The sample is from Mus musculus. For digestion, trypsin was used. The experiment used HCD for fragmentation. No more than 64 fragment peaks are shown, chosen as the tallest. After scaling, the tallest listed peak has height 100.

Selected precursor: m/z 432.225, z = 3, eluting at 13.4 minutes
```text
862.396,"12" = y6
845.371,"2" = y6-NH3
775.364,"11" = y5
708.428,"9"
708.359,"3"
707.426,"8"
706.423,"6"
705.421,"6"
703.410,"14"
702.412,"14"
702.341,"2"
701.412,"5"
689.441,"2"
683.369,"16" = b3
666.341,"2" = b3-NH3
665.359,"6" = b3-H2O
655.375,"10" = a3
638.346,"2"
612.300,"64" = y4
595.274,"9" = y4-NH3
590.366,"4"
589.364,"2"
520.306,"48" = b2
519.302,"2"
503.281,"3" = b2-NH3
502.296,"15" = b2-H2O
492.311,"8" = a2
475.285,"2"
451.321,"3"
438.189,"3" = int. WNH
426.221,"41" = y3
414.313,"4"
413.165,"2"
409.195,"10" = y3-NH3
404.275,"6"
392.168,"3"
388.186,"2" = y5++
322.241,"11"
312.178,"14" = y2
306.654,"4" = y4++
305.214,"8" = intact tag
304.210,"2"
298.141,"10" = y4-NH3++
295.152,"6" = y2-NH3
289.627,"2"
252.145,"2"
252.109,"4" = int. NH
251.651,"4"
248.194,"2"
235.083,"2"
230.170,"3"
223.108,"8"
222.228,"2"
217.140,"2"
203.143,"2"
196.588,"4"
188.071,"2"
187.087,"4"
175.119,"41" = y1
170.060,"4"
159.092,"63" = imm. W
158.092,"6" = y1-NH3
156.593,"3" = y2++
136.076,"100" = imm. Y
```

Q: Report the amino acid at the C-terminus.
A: R = arginine.

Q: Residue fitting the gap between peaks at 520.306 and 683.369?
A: Peak-to-peak difference 163.063; matches tyrosine (Y), residue mass 163.063.

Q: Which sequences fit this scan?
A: [TMTpro]-QSYWNHR 99%